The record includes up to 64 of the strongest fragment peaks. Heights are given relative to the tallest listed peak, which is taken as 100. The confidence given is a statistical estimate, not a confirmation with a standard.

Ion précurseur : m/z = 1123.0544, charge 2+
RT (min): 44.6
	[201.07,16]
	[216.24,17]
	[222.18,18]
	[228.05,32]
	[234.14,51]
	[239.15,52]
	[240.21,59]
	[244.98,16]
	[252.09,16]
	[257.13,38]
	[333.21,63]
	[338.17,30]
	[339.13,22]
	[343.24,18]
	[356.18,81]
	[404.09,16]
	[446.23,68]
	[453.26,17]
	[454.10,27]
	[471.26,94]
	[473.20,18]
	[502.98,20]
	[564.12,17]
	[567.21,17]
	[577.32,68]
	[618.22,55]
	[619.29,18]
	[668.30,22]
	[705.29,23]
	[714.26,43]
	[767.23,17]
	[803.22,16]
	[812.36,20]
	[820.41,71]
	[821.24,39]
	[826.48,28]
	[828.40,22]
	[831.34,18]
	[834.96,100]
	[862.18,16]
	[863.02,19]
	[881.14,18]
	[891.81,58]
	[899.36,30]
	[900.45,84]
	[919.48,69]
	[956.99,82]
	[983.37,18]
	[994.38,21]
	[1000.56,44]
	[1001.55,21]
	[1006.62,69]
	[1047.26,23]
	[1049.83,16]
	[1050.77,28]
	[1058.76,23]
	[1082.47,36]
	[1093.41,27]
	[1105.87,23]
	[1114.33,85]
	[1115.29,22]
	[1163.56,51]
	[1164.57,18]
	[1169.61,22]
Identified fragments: 834.96 b14++ | 471.26 b4 | 1114.33 precursor-H2O++ | 900.45 b15++ | 956.99 b16++ | 356.18 b3 | 820.41 b7 | 1006.62 b17++ | 919.48 b8 | 446.23 y4 | 577.32 y5 | 333.21 y3 | 240.21 b2-NH3 | 618.22 b5 | 239.15 b2-H2O | 1163.56 y10 | 234.14 y2 | 1000.56 y9 | 714.26 y6 | 821.24 b7 isotope | 257.13 b2 | 1082.47 b9 | 338.17 b3-H2O | 899.36 y8 | 705.29 b6 | 828.40 y7 | 1001.55 y9 isotope | 619.29 b5 isotope | 1164.57 y10 isotope | 453.26 b4-H2O
Sequence: KQVDFSDVYYTANHMIVSK - 99%
Modified residues: none | Chemical formula: C101H153N25O31S | Monoisotopic mass: 2244.0885 Da | Error: +2.6 ppm | Explained intensity: 69% | Cleavages seen: 16 of 18 | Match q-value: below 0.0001 | From protein: Arginine-binding extracellular protein ArtP (artP, P54535) | Position in protein: 106-124 | Measured neutral mass: 2244.094 Da | Order taken from the database: K1-Q2, S18-K19

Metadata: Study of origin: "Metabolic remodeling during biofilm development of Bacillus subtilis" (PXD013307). The sample derives from Bacillus subtilis subsp. subtilis NCIB 3610 = ATCC 6051 = DSM 10. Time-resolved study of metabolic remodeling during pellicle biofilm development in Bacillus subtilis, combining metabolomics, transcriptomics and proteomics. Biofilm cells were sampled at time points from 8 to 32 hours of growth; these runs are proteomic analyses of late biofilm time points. Experimental condition: strain: NCIB 3610; material: pellicle biofilm cells; time: 28 h. Proteins were cut into peptides with trypsin. Fragmented by HCD. The fragment scans are low resolution (about ±0.5 m/z).